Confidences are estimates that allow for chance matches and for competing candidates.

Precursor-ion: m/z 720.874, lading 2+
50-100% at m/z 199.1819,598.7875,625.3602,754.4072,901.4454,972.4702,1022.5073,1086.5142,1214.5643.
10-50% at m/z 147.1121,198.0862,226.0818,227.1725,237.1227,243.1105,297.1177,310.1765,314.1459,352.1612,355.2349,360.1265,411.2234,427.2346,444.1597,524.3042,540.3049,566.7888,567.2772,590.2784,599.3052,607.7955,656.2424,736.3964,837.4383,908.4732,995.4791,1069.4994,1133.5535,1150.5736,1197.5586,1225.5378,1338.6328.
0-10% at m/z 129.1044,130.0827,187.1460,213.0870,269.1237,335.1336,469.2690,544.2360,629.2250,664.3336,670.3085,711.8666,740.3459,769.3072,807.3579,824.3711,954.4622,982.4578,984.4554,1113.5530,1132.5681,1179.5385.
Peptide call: LIQNAM[Oxidation]ETLTYK - confident
Modified residues: oxidation on M6
Formula: C63H105N15O21S
Backbone bonds with an ion: 11 of 11
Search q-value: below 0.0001
Residues the ladder does not order: none
What each peak is:
y1: 147.1121
a2: 199.1819
b2: 227.1725
internal-QN: 243.1105
y2: 310.1765
internal-QNA: 314.1459
b3: 355.2349
y3: 411.2234
b4: 469.2690
y4: 524.3042
b5: 540.3049
y10-18^2+: 598.7875
y10^2+: 607.7955
y5: 625.3602
y11^2+: 664.3336
p-18^2+: 711.8666
y6-18: 736.3964
y6: 754.4072
y7-64: 837.4383
y7: 901.4454
y8-64: 908.4732
y8-18: 954.4622
y8: 972.4702
y9-17: 1069.4994
y9: 1086.5142
b10-18: 1113.5530
y10-64: 1150.5736
y10-17: 1197.5586
y10: 1214.5643

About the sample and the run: Sample from Cyprinus carpio. Sample details: material: skin mucus; treatment: Ichthyophthirius multifiliis exposure by cohabitation; time: 9 days post-exposure; group: exposed 9 days. The proteins underwent trypsin digestion. Recorded on TripleTOF 5600.